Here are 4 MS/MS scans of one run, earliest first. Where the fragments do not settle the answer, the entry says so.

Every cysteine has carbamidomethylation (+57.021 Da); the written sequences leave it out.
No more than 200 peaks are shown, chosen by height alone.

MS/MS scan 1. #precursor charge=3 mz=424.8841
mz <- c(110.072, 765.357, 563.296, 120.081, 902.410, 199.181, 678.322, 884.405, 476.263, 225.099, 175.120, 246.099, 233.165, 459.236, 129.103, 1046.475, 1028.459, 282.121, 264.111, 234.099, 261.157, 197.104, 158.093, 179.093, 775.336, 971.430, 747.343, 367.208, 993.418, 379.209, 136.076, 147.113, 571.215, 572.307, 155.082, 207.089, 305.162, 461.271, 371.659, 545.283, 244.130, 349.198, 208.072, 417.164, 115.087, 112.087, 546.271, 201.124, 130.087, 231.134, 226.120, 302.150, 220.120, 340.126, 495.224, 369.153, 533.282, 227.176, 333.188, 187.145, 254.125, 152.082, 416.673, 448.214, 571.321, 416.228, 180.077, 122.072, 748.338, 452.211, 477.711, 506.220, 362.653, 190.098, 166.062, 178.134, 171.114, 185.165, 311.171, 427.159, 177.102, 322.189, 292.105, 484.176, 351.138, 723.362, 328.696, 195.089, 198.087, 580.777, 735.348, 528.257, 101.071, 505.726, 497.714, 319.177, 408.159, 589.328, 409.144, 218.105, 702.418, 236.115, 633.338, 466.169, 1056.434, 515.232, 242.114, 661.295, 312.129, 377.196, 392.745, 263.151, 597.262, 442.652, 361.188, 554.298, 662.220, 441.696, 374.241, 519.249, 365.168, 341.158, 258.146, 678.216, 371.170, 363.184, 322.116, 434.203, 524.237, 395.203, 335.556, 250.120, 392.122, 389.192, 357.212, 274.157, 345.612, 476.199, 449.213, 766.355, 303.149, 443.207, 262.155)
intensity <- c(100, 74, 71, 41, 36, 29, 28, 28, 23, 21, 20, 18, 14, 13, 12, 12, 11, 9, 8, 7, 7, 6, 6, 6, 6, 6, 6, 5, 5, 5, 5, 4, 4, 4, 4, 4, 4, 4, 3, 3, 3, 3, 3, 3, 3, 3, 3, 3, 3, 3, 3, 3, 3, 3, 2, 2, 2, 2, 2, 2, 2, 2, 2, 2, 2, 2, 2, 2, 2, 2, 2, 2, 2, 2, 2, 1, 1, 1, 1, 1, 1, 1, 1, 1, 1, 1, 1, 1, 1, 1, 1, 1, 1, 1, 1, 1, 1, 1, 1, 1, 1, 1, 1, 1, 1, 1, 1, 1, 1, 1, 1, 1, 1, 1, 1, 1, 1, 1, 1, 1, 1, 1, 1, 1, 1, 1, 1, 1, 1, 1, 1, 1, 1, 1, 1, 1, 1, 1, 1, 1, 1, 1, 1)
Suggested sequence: IIGSHSDSPGFR, 99%
Calculated monoisotopic mass: 1271.6258 Da; Explained intensity: 73%; Bond coverage: 10 of 11
Fragment ions: 110.072 imm. H | 112.087 imm. R-NH3 | 120.081 imm. F | 155.082 PG internal | 158.093 y1-NH3 | 171.114 IG internal | 175.120 y1 | 197.104 SH-CO internal | 199.181 a2 | 207.089 SH-H2O internal | 225.099 SH internal | 227.176 b2 | 242.114 SPG internal | 258.146 IGS internal | 264.111 GSH-H2O internal | 282.121 GSH internal | 302.150 PGF internal | 305.162 y2-NH3 | 312.129 SHS internal | 322.116 HSD-H2O internal | 322.189 y2 | 340.126 HSD internal | 369.153 GSHS internal | 379.209 y3 | 395.203 IGSH internal | 427.159 SHSD internal | 459.236 y4-NH3 | 476.263 y4 | 495.224 y9++ | 545.283 y5-H2O | 546.271 y5-NH3 | 563.296 y5 | 661.295 y6-NH3 | 678.322 y6 | 747.343 y7-H2O | 765.357 y7 | 766.355 y7 iso1 | 884.405 y8-H2O | 902.410 y8 | 971.430 y9-H2O | 1028.459 y10-H2O | 1046.475 y10
Likely interfering peptide: FIQSINK, charge 2, m/z 425.25; its peaks: 147.113 y1 | 261.157 y2 | 374.241 y3 | 461.271 y4 | 589.328 y5 | 702.418 y6

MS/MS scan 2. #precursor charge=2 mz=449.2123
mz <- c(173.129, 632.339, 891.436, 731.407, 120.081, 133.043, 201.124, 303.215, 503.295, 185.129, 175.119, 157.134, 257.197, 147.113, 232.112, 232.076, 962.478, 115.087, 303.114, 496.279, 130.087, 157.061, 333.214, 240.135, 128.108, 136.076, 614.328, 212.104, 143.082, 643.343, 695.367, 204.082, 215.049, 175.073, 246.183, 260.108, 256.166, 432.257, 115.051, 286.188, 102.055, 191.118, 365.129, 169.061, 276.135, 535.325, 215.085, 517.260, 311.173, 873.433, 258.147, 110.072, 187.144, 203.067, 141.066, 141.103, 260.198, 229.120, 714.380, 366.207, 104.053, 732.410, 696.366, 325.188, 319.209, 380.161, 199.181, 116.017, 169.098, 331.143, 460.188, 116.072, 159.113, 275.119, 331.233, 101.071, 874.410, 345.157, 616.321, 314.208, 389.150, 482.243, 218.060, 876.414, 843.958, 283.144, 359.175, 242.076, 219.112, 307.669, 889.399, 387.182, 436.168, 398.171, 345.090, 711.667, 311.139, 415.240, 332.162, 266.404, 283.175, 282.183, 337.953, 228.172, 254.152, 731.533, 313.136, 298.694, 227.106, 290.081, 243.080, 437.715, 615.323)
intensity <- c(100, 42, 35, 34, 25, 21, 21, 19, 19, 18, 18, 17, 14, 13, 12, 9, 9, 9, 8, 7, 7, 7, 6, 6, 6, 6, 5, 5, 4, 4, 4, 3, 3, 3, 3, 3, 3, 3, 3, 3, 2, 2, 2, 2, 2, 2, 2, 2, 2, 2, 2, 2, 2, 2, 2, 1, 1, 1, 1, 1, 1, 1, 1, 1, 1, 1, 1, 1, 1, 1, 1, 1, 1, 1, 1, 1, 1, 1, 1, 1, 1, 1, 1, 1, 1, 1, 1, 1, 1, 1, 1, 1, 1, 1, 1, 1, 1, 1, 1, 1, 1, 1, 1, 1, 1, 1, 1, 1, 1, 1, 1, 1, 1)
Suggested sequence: SDCGFALK, 90%
Calculated monoisotopic mass: 896.4062 Da; Explained intensity: 13%; Bond coverage: 5 of 7
Fragment ions: 120.081 imm. F | 130.087 y1-NH3 | 133.043 imm. C(cam) | 147.113 y1 | 175.073 a2 | 203.067 b2 | 260.198 y2 | 314.208 y3-NH3 | 331.233 y3 | 345.090 b3-H2O | 535.325 y5
Likely interfering peptide: SLLAACVEAEKR, charge 3, m/z 449.58; its peaks: 175.119 y1 | 201.124 b2 | 303.215 y2 | 432.257 y3 | 503.295 y4 | 632.339 y5 | 731.407 y6 | 891.436 y7 | 962.478 y8

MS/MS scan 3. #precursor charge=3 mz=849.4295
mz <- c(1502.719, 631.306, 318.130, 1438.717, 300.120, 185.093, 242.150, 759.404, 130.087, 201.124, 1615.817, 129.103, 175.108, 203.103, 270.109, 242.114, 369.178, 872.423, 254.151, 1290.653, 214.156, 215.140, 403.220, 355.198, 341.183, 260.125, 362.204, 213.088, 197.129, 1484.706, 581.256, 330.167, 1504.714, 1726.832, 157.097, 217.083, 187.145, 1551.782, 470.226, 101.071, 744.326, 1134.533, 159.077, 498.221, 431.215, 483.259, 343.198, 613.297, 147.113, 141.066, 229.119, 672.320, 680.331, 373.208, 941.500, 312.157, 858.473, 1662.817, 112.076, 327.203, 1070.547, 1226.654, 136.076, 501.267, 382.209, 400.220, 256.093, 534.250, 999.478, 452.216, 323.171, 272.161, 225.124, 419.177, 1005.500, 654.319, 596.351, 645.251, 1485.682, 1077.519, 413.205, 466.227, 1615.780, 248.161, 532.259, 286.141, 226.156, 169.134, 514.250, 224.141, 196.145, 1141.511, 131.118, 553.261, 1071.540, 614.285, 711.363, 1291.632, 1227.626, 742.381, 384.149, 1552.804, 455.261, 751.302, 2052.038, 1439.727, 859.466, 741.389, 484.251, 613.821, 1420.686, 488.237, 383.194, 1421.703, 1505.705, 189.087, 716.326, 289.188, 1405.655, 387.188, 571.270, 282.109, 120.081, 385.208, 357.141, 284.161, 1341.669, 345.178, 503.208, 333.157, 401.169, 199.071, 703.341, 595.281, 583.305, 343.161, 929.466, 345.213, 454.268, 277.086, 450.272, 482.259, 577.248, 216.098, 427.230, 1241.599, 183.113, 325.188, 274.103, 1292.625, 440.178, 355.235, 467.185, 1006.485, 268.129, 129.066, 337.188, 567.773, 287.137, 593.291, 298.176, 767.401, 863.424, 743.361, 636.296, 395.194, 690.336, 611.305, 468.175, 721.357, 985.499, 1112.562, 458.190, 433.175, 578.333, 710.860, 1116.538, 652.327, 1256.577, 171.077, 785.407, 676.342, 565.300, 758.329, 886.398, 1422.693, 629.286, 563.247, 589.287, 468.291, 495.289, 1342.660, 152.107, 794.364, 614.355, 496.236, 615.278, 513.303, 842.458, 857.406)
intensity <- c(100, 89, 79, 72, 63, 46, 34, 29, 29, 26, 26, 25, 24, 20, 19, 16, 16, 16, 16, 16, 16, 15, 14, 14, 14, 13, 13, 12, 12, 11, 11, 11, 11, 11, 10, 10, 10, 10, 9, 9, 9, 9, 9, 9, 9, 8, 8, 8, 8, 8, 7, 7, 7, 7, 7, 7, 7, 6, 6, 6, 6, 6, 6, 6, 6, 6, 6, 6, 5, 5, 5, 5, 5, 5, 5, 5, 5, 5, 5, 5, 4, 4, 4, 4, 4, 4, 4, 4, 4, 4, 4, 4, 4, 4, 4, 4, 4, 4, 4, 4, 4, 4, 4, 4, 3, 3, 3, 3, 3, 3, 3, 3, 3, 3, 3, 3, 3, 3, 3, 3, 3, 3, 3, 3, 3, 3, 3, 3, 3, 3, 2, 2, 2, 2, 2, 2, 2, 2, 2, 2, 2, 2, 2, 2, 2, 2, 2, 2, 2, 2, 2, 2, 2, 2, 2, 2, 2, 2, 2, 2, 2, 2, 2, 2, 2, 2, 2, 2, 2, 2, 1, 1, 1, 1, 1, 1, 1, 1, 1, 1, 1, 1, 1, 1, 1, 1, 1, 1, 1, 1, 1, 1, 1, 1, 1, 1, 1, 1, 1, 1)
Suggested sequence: TTDITGTIQLPDGVEM(+15.99)VKPGDNTK, 99%
Calculated monoisotopic mass: 2545.2581 Da; Explained intensity: 75%; Bond coverage: 20 of 23
Fragment ions: 101.071 imm. Q | 129.103 y1-H2O | 130.087 y1-NH3 | 141.066 TG-H2O internal | 147.113 y1 | 157.097 GV internal | 159.077 TG internal | 175.108 a2 | 185.093 b2-H2O | 187.145 IT-CO internal | 189.087 TD-CO internal | 197.129 IT-H2O internal | 199.071 TD-H2O internal | 201.124 DI-CO internal | 203.103 b2 | 213.088 PD internal | 214.156 IQ-CO internal | 215.140 IT internal | 216.098 NT internal | 217.083 TD internal | 226.156 KP internal | 229.119 DI internal | 242.114 TGT-H2O internal | 242.150 IQ internal | 248.161 y2 | 254.151 ITG-H2O internal | 260.125 TGT internal | 268.129 GVE-H2O internal | 270.109 PDG internal | 272.161 ITG internal | 277.086 EM(+15.99) internal | 286.141 GVE internal | 300.120 b3-H2O | 312.157 TDI-H2O internal | 318.130 b3 | 325.188 TIQ-H2O internal | 330.167 TDI internal | 343.198 TIQ internal | 345.178 y3-NH3 | 355.235 IQL internal | 362.204 y3 | 369.178 PDGV internal | 373.208 ITGT internal | 383.194 LPDG internal | 384.149 PGDN internal | 387.188 DITG internal | 400.220 GTIQ internal | 401.169 DGVE internal | 403.220 a4 | 413.205 b4-H2O | 431.215 b4 | 433.175 GVEM(+15.99) internal | 498.221 PDGVE internal | 514.250 b5-H2O | 532.259 b5 | 534.250 y5 | 567.773 y10++ | 571.270 b6-H2O | 589.287 b6 | 613.297 y6-H2O | 614.285 y6-NH3 | 631.306 y6 | 672.320 b7-H2O | 690.336 b7 | 703.341 y13++ | 741.389 y7-H2O | 742.381 y7-NH3 | 743.361 y14-NH3++ | 759.404 y7 | 785.407 b8-H2O | 858.473 y8 | 863.424 y16-H2O++ | 872.423 y16++ | 1005.500 y9 | 1070.547 y10-CH4SO | 1116.538 y10-H2O | 1134.533 y10 | 1290.653 y12 | 1341.669 y13-CH4SO | 1342.660 y13-CH4SO iso1 | 1405.655 y13 | 1438.717 y14-CH4SO | 1439.727 y14-CH4SO iso1 | 1484.706 y14-H2O | 1485.682 y14-NH3 | 1502.719 y14 | 1615.817 y15 | 1726.832 y16-NH3 | 2052.038 b20-H2O

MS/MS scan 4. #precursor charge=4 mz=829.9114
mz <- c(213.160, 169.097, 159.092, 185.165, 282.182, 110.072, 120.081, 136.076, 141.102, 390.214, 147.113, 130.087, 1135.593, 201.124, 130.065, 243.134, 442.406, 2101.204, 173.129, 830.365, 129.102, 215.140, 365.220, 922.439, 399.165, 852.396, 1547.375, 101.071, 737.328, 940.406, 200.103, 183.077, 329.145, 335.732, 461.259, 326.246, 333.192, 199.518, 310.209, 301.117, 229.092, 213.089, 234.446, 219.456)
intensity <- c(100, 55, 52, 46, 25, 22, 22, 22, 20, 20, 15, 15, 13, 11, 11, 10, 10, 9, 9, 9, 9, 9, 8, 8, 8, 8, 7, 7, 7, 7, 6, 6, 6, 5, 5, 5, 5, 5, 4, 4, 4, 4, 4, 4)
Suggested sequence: VLIPAITPDWNSLEAQAGYSMHSGGM(+15.99)LAGWK, 50%; else VLIPAITPDWNSLEAQAGYSM(+15.99)HSGGMLAGWK, 10%; else something unlisted, 40%
The doubt is over which residue is modified.
Fragment ions (top candidate): 101.071 imm. Q | 110.072 imm. H | 129.102 y1-H2O | 130.087 y1-NH3 | 136.076 imm. Y | 141.102 PA-CO internal | 147.113 y1 | 159.092 imm. W | 169.097 PA internal | 173.129 SL-CO internal | 185.165 a2 | 200.103 AQ internal | 201.124 SL internal | 213.089 PD internal | 213.160 b2 | 215.140 IT internal | 243.134 LE internal | 282.182 IPA internal | 326.246 b3 | 329.145 EAQ internal | 333.192 y2 | 390.214 y3 | 399.165 PDW internal | 922.439 y9 | 940.406 y18-NH3++

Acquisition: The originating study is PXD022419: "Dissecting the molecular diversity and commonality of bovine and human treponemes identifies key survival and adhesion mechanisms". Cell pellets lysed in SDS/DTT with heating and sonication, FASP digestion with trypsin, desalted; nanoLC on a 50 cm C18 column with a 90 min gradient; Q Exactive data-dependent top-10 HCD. enzyme=trypsin. MS/MS acquired on Q Exactive.